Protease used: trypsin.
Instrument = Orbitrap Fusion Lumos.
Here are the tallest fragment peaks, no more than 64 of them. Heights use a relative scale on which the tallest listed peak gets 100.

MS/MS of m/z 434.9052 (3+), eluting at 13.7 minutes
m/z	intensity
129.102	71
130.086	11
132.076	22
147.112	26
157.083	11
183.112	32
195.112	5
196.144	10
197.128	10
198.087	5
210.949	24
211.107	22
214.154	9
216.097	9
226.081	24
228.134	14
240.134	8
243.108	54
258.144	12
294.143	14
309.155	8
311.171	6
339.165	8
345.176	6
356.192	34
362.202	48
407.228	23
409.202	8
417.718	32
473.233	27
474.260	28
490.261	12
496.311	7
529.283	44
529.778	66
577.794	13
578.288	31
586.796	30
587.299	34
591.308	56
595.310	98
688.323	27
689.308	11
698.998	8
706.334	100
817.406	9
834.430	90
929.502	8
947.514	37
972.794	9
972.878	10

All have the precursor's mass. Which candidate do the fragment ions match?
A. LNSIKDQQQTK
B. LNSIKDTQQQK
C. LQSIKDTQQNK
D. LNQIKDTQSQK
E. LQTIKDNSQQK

Pick D, LNQIKDTQSQK. Per candidate, the matched b and y ions number 3 for A, 3 for B, 3 for C, 13 for D and 4 for E.

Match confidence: 99%
Peak labels:
129.102: y_1-H2O
130.086: y_1-NH3
147.112: y_1
198.087: QS-H2O internal
211.107: b_2-NH3
216.097: QS internal
228.134: b_2
243.108: NQ internal
258.144: y_2-NH3
339.165: b_3-NH3
345.176: y_3-NH3
356.192: b_3
362.202: y_3
407.228: b_7^2+
409.202: y_7-NH3^2+
417.718: y_7^2+
473.233: y_4-NH3
474.260: y_8^2+
490.261: y_4
529.283: y_9-H2O^2+
529.778: y_9-NH3^2+
586.796: y_10-NH3^2+
587.299: y_10-NH3^2+ isotope
591.308: y_5
595.310: y_10^2+
688.323: y_6-H2O
689.308: y_6-NH3
706.334: y_6
817.406: y_7-NH3
834.430: y_7
929.502: y_8-H2O
947.514: y_8